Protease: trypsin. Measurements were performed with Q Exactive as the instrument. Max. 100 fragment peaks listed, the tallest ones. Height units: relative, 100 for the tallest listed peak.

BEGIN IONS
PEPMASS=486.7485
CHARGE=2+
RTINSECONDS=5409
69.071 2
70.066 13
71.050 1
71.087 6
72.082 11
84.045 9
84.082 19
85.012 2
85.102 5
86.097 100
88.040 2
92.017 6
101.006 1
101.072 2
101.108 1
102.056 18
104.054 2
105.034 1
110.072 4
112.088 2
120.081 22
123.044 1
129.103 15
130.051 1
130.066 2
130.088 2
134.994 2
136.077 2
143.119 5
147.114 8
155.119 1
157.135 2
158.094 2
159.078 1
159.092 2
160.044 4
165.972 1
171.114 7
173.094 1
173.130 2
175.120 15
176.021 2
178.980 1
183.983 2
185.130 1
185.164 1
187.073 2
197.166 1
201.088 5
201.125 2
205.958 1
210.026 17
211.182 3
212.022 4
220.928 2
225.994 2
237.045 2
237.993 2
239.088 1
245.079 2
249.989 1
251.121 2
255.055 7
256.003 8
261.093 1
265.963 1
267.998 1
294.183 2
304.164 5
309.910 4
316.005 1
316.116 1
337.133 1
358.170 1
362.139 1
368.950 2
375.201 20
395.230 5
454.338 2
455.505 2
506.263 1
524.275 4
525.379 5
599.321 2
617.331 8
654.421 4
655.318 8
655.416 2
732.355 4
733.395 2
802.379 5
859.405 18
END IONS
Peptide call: LGFMETFK, 99%
Modifications: none | Formula: C46H69N9O12S | Monoisotopic mass: 971.4786 Da | Mass error: +3.9 ppm | Precursor neutral mass: 971.482 Da
Marked peaks: imm E-H2O (84.045), imm K-NH3 (84.082), imm L/I (86.097), imm K (101.108), imm E (102.056), imm M (104.054), imm F (120.081), y1-H2O (129.103), y1-NH3 (130.088), a2 (143.119), y1 (147.114), b2 (171.114), y2 (294.183), internal MET (362.139), y3 (395.230), y4-H2O (506.263), y4 (524.275), y5 (655.318), y6 (802.379), y7 (859.405)
Likely also present: KVLLAEADELAER, charge 3, m/z 486.27; its peaks: y1 (175.120), y2 (304.164), y3 (375.201), b4 (454.338), b5 (525.379), y5 (617.331), b6 (654.421), y6 (732.355)